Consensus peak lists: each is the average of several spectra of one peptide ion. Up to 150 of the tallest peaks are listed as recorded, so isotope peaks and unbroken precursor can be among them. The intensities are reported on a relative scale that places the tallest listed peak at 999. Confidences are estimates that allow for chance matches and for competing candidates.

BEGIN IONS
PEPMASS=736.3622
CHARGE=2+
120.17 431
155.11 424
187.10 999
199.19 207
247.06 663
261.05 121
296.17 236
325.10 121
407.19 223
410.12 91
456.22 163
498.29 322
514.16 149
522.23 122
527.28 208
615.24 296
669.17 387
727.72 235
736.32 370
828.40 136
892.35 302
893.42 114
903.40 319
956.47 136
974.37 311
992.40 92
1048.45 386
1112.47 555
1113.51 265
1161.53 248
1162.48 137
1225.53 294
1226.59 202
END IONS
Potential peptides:
1. M[Oxidation]VIGYDEGAIM[Oxidation]IK, probability 90%
Molecular formula: C64H106N14O21S2
Explained intensity: 34%
Residues the ladder does not order: M1-V2, G4-Y5, D6-E7, G8-I10, M11-K13
Peaks accounted for: 120.17 [a1]; 247.06 [b2]; 325.10 [y6^2]; 407.19 [y3]; 892.35 [y8]; 893.42 [y8 13C]; 1112.47 [y10]; 1113.51 [y10 13C]; 1225.53 [y11]; 1226.59 [y11 13C]

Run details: The analysed material came from Zea mays. Peptide fragmentation: HCD. Fragments were measured at unit resolution, so match them within 0.5 m/z.